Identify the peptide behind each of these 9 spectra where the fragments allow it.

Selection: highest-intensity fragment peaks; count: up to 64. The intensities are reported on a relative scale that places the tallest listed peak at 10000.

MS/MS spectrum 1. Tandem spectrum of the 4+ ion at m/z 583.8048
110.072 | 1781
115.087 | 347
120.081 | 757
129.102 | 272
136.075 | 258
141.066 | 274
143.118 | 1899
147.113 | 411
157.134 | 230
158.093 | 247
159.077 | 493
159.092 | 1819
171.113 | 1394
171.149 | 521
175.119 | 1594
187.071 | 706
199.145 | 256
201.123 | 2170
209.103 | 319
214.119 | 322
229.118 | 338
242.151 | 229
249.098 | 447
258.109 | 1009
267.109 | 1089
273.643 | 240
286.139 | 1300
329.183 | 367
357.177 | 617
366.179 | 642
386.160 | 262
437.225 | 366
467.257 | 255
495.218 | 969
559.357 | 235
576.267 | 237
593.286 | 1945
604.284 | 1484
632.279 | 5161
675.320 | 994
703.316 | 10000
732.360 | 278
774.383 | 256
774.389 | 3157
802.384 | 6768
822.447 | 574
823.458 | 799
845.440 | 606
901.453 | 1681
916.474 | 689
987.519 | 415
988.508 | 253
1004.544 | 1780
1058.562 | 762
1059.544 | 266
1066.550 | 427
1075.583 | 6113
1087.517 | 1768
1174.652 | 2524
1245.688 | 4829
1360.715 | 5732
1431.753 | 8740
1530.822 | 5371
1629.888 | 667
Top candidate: DLHEHAVVADAVAAALRPFC[+71.0371]R - 90%
Neutral mass: 2331.190 Da
Assigned peaks:
110.072 | 1781 = immonium H
115.087 | 347 = none
120.081 | 757 = immonium F
129.102 | 272 = none
136.075 | 258 = none
141.066 | 274 = none
143.118 | 1899 = int. AV-CO
147.113 | 411 = none
157.134 | 230 = none
158.093 | 247 = y1-NH3
159.077 | 493 = int. AD-CO
159.092 | 1819 = none
171.113 | 1394 = int. AV
171.149 | 521 = int. VV-CO
175.119 | 1594 = y1
187.071 | 706 = int. AD
199.145 | 256 = int. VV
201.123 | 2170 = a2
209.103 | 319 = int. HA
214.119 | 322 = int. AAA
229.118 | 338 = b2
242.151 | 229 = int. AVA
249.098 | 447 = int. HE-H2O
258.109 | 1009 = int. ADA
267.109 | 1089 = int. HE
273.643 | 240 = none
286.139 | 1300 = int. VAD
329.183 | 367 = none
357.177 | 617 = int. VADA
366.179 | 642 = b3
386.160 | 262 = none
437.225 | 366 = none
467.257 | 255 = y7²⁺
495.218 | 969 = b4
559.357 | 235 = none
576.267 | 237 = none
593.286 | 1945 = y4
604.284 | 1484 = a5
632.279 | 5161 = b5
675.320 | 994 = a6
703.316 | 10000 = b6
732.360 | 278 = y5-NH3
774.383 | 256 = none
774.389 | 3157 = a7
802.384 | 6768 = b7
822.447 | 574 = none
823.458 | 799 = none
845.440 | 606 = y6-NH3
901.453 | 1681 = b8
916.474 | 689 = y7-NH3
987.519 | 415 = y8-NH3
988.508 | 253 = none
1004.544 | 1780 = y8
1058.562 | 762 = y9-NH3
1059.544 | 266 = none
1066.550 | 427 = none
1075.583 | 6113 = y9
1087.517 | 1768 = b10
1174.652 | 2524 = y10
1245.688 | 4829 = y11
1360.715 | 5732 = y12
1431.753 | 8740 = y13
1530.822 | 5371 = y14
1629.888 | 667 = y15

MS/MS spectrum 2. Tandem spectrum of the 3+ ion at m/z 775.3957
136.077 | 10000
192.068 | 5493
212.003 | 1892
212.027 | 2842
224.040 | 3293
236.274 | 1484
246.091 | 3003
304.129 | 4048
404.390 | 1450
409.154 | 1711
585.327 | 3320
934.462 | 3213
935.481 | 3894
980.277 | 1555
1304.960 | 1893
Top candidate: AC[+71.0371]YIINSAIEQIPHDPELAR - 60%; alternatively other - 40%
Neutral mass: 2323.165 Da
Assigned peaks:
136.077 | 10000 = immonium Y
192.068 | 5493 = none
212.003 | 1892 = none
212.027 | 2842 = none
224.040 | 3293 = none
236.274 | 1484 = none
246.091 | 3003 = b2
304.129 | 4048 = none
404.390 | 1450 = none
409.154 | 1711 = b3
585.327 | 3320 = y5
934.462 | 3213 = y8
935.481 | 3894 = none
980.277 | 1555 = none
1304.960 | 1893 = none

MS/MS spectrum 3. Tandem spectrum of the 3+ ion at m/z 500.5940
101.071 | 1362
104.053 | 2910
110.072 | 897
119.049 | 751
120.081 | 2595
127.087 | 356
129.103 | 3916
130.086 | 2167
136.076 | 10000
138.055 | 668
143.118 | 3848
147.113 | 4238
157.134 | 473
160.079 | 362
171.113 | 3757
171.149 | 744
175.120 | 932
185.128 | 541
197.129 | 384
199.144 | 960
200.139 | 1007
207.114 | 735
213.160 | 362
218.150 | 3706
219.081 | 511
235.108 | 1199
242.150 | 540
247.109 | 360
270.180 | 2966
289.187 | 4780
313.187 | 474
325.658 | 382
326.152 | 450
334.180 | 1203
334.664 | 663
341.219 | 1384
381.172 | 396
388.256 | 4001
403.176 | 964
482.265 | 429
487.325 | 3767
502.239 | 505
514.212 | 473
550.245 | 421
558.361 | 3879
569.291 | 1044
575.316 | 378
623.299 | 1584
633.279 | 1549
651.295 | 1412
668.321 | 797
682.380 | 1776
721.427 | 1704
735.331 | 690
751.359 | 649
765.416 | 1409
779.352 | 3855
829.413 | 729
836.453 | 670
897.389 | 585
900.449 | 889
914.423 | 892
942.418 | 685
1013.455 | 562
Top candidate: MDRFTQYAVVAAK - 99%
Modified residues: none; Neutral mass: 1498.760 Da; Stretches of unproven order: M1-R3
Assigned peaks:
101.071 | 1362 = immonium Q
104.053 | 2910 = immonium M
110.072 | 897 = none
119.049 | 751 = none
120.081 | 2595 = immonium F
127.087 | 356 = none
129.103 | 3916 = y1-H2O
130.086 | 2167 = y1-NH3
136.076 | 10000 = immonium Y
138.055 | 668 = none
143.118 | 3848 = int. AV-CO
147.113 | 4238 = y1
157.134 | 473 = none
160.079 | 362 = none
171.113 | 3757 = int. AV
171.149 | 744 = int. VV-CO
175.120 | 932 = none
185.128 | 541 = none
197.129 | 384 = none
199.144 | 960 = int. VV
200.139 | 1007 = y2-H2O
207.114 | 735 = int. YA-CO
213.160 | 362 = none
218.150 | 3706 = y2
219.081 | 511 = a2
235.108 | 1199 = int. YA
242.150 | 540 = int. VAA
247.109 | 360 = none
270.180 | 2966 = int. AVV
289.187 | 4780 = y3
313.187 | 474 = none
325.658 | 382 = none
326.152 | 450 = b5²⁺
334.180 | 1203 = int. YAV
334.664 | 663 = none
341.219 | 1384 = int. AVVA
381.172 | 396 = b6-H2O²⁺
388.256 | 4001 = y4
403.176 | 964 = b3
482.265 | 429 = none
487.325 | 3767 = y5
502.239 | 505 = none
514.212 | 473 = none
550.245 | 421 = b4
558.361 | 3879 = y6
569.291 | 1044 = none
575.316 | 378 = none
623.299 | 1584 = a5
633.279 | 1549 = b5-H2O
651.295 | 1412 = b5
668.321 | 797 = none
682.380 | 1776 = none
721.427 | 1704 = y7
735.331 | 690 = none
751.359 | 649 = a6
765.416 | 1409 = none
779.352 | 3855 = b6
829.413 | 729 = none
836.453 | 670 = none
897.389 | 585 = none
900.449 | 889 = none
914.423 | 892 = a7
942.418 | 685 = b7
1013.455 | 562 = b8

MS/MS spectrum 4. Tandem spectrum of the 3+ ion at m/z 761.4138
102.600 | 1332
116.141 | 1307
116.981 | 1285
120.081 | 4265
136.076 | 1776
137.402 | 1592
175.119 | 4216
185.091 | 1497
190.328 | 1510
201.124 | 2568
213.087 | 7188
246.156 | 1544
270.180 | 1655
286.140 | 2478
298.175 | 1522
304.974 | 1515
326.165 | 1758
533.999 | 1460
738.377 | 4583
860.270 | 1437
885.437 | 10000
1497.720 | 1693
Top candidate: TTTVGVIIPDISSIFYSELAR - 60%; alternatively other - 40%
Neutral mass: 2281.220 Da
Assigned peaks:
102.600 | 1332 = none
116.141 | 1307 = none
116.981 | 1285 = none
120.081 | 4265 = immonium F
136.076 | 1776 = immonium Y
137.402 | 1592 = none
175.119 | 4216 = y1
185.091 | 1497 = b2-H2O
190.328 | 1510 = none
201.124 | 2568 = int. TV
213.087 | 7188 = int. PD
246.156 | 1544 = y2
270.180 | 1655 = int. GVI
286.140 | 2478 = b3-H2O
298.175 | 1522 = none
304.974 | 1515 = none
326.165 | 1758 = none
533.999 | 1460 = none
738.377 | 4583 = y6
860.270 | 1437 = none
885.437 | 10000 = y7
1497.720 | 1693 = none

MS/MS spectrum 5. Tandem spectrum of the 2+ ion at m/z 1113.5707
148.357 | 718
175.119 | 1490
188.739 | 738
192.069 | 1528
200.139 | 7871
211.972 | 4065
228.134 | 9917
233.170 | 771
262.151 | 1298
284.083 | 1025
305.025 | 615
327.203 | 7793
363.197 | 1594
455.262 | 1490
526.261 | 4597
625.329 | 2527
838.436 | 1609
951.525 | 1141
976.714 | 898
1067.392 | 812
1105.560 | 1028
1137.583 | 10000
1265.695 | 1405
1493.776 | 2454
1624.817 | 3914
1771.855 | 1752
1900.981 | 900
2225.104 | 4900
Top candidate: NLVQFMNNKGELNVVYTSR - 99%
Modified residues: none; Neutral mass: 2225.127 Da; Stretches of unproven order: N1-L2, G10-E11, N13-V14
Assigned peaks:
148.357 | 718 = none
175.119 | 1490 = y1
188.739 | 738 = none
192.069 | 1528 = none
200.139 | 7871 = a2
211.972 | 4065 = none
228.134 | 9917 = b2
233.170 | 771 = none
262.151 | 1298 = y2
284.083 | 1025 = none
305.025 | 615 = none
327.203 | 7793 = b3
363.197 | 1594 = y3
455.262 | 1490 = b4
526.261 | 4597 = y4
625.329 | 2527 = y5
838.436 | 1609 = y7
951.525 | 1141 = y8
976.714 | 898 = none
1067.392 | 812 = none
1105.560 | 1028 = none
1137.583 | 10000 = y10
1265.695 | 1405 = y11
1493.776 | 2454 = y13
1624.817 | 3914 = y14
1771.855 | 1752 = y15
1900.981 | 900 = none
2225.104 | 4900 = none

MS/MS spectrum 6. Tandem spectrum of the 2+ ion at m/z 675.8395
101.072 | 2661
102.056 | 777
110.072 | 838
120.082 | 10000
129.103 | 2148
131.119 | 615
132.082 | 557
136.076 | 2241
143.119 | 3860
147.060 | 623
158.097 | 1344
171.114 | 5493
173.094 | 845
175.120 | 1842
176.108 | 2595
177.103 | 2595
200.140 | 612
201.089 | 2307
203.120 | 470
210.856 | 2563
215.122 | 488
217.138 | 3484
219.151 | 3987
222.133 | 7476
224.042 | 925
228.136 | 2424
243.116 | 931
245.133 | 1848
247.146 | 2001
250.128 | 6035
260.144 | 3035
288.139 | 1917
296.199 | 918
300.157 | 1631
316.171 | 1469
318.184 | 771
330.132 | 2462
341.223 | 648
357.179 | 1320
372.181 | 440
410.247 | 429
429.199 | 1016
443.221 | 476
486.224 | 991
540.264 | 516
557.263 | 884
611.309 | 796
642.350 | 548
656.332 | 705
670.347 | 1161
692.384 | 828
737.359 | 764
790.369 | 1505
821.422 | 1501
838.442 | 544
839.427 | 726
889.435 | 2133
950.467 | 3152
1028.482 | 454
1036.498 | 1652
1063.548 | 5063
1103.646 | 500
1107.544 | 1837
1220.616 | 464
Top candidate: LC[+71.0371]LEEQEIFR - 90%
Neutral mass: 1349.664 Da
Assigned peaks:
101.072 | 2661 = immonium Q
102.056 | 777 = immonium E
110.072 | 838 = none
120.082 | 10000 = immonium F
129.103 | 2148 = none
131.119 | 615 = none
132.082 | 557 = none
136.076 | 2241 = none
143.119 | 3860 = none
147.060 | 623 = none
158.097 | 1344 = y1-NH3
171.114 | 5493 = none
173.094 | 845 = none
175.120 | 1842 = y1
176.108 | 2595 = none
177.103 | 2595 = none
200.140 | 612 = none
201.089 | 2307 = none
203.120 | 470 = none
210.856 | 2563 = none
215.122 | 488 = none
217.138 | 3484 = none
219.151 | 3987 = none
222.133 | 7476 = none
224.042 | 925 = none
228.136 | 2424 = none
243.116 | 931 = none
245.133 | 1848 = none
247.146 | 2001 = none
250.128 | 6035 = none
260.144 | 3035 = a2
288.139 | 1917 = b2
296.199 | 918 = none
300.157 | 1631 = none
316.171 | 1469 = none
318.184 | 771 = none
330.132 | 2462 = none
341.223 | 648 = none
357.179 | 1320 = none
372.181 | 440 = int. LEE
410.247 | 429 = none
429.199 | 1016 = none
443.221 | 476 = none
486.224 | 991 = none
540.264 | 516 = none
557.263 | 884 = none
611.309 | 796 = none
642.350 | 548 = none
656.332 | 705 = none
670.347 | 1161 = none
692.384 | 828 = y5
737.359 | 764 = none
790.369 | 1505 = none
821.422 | 1501 = y6
838.442 | 544 = none
839.427 | 726 = none
889.435 | 2133 = none
950.467 | 3152 = y7
1028.482 | 454 = none
1036.498 | 1652 = none
1063.548 | 5063 = y8
1103.646 | 500 = none
1107.544 | 1837 = none
1220.616 | 464 = none

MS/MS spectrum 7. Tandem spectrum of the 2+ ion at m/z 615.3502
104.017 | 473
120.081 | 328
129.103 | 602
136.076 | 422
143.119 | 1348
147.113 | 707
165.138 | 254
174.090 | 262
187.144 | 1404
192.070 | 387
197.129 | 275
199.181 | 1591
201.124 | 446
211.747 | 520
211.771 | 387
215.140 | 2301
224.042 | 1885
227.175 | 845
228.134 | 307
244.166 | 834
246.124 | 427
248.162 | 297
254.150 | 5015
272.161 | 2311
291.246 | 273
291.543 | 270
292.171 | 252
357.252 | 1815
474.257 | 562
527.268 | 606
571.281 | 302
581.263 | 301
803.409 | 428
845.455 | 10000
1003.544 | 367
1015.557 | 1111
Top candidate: ITGIPMANLATK - 90%
Modified residues: none; Neutral mass: 1228.686 Da; Stretches of unproven order: I1-T2, P5-A10
Assigned peaks:
104.017 | 473 = none
120.081 | 328 = none
129.103 | 602 = y1-H2O
136.076 | 422 = none
143.119 | 1348 = none
147.113 | 707 = y1
165.138 | 254 = none
174.090 | 262 = none
187.144 | 1404 = a2
192.070 | 387 = none
197.129 | 275 = b2-H2O
199.181 | 1591 = none
201.124 | 446 = none
211.747 | 520 = none
211.771 | 387 = none
215.140 | 2301 = b2
224.042 | 1885 = none
227.175 | 845 = none
228.134 | 307 = int. NL
244.166 | 834 = a3
246.124 | 427 = none
248.162 | 297 = y2
254.150 | 5015 = b3-H2O
272.161 | 2311 = b3
291.246 | 273 = none
291.543 | 270 = none
292.171 | 252 = none
357.252 | 1815 = none
474.257 | 562 = none
527.268 | 606 = int. PMANL
571.281 | 302 = none
581.263 | 301 = none
803.409 | 428 = none
845.455 | 10000 = y8
1003.544 | 367 = none
1015.557 | 1111 = y10

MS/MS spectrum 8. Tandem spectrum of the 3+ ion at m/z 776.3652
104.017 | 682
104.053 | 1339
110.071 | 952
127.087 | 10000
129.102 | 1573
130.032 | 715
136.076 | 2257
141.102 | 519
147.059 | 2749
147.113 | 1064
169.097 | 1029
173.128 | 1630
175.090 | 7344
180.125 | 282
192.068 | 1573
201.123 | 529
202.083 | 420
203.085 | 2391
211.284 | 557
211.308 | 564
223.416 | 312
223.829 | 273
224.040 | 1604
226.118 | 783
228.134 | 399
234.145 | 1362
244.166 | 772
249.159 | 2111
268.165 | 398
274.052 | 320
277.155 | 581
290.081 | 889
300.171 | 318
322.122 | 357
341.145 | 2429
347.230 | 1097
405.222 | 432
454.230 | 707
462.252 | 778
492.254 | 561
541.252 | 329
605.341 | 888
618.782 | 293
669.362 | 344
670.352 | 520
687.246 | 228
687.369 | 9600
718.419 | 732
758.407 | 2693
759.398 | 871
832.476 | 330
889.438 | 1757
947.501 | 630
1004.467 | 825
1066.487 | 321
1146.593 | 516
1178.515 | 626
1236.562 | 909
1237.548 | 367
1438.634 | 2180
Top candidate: AMPAVHSLLNDC[+71.0371]DMAPQDLSK - 90%
Neutral mass: 2326.074 Da
Assigned peaks:
104.017 | 682 = none
104.053 | 1339 = immonium M
110.071 | 952 = immonium H
127.087 | 10000 = none
129.102 | 1573 = y1-H2O
130.032 | 715 = none
136.076 | 2257 = none
141.102 | 519 = int. PA-CO
147.059 | 2749 = none
147.113 | 1064 = y1
169.097 | 1029 = int. PA
173.128 | 1630 = int. SL-CO
175.090 | 7344 = a2
180.125 | 282 = none
192.068 | 1573 = none
201.123 | 529 = int. SL
202.083 | 420 = none
203.085 | 2391 = b2
211.284 | 557 = none
211.308 | 564 = none
223.416 | 312 = none
223.829 | 273 = none
224.040 | 1604 = none
226.118 | 783 = int. PQ
228.134 | 399 = int. LN
234.145 | 1362 = y2
244.166 | 772 = none
249.159 | 2111 = none
268.165 | 398 = int. PAV
274.052 | 320 = none
277.155 | 581 = none
290.081 | 889 = int. DC[+71.0371]
300.171 | 318 = none
322.122 | 357 = none
341.145 | 2429 = int. PQD
347.230 | 1097 = y3
405.222 | 432 = int. PAVH
454.230 | 707 = int. PQDL
462.252 | 778 = y4
492.254 | 561 = int. PAVHS
541.252 | 329 = none
605.341 | 888 = int. PAVHSL
618.782 | 293 = none
669.362 | 344 = y6-H2O
670.352 | 520 = y6-NH3
687.246 | 228 = none
687.369 | 9600 = y6
718.419 | 732 = none
758.407 | 2693 = y7
759.398 | 871 = none
832.476 | 330 = none
889.438 | 1757 = y8
947.501 | 630 = none
1004.467 | 825 = y9
1066.487 | 321 = none
1146.593 | 516 = none
1178.515 | 626 = y10
1236.562 | 909 = none
1237.548 | 367 = none
1438.634 | 2180 = b13

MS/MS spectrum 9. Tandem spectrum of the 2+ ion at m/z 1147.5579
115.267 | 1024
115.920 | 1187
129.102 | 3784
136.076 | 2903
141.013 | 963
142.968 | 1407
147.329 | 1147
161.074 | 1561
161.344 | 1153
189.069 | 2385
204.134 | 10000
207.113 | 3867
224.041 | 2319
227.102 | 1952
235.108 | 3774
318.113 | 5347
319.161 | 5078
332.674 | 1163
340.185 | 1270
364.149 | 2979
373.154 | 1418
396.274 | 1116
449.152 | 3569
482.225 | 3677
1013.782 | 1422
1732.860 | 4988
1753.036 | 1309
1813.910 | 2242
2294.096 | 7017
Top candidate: GMEMLPSLRPTEVEIEYDGK - 90%
Modified residues: none; Neutral mass: 2293.101 Da; Stretches of unproven order: G1-M2, L5-E16, G19-K20
Assigned peaks:
115.267 | 1024 = none
115.920 | 1187 = none
129.102 | 3784 = y1-H2O
136.076 | 2903 = immonium Y
141.013 | 963 = none
142.968 | 1407 = none
147.329 | 1147 = none
161.074 | 1561 = a2
161.344 | 1153 = none
189.069 | 2385 = b2
204.134 | 10000 = y2
207.113 | 3867 = none
224.041 | 2319 = none
227.102 | 1952 = none
235.108 | 3774 = none
318.113 | 5347 = b3
319.161 | 5078 = y3
332.674 | 1163 = none
340.185 | 1270 = none
364.149 | 2979 = none
373.154 | 1418 = none
396.274 | 1116 = none
449.152 | 3569 = b4
482.225 | 3677 = y4
1013.782 | 1422 = none
1732.860 | 4988 = none
1753.036 | 1309 = none
1813.910 | 2242 = none
2294.096 | 7017 = prec

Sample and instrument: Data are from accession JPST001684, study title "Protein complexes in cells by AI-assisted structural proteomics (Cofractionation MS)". organism=Bacillus subtilis subsp. subtilis str. 168. Proteolysis: trypsin. The peptides were measured on Q Exactive.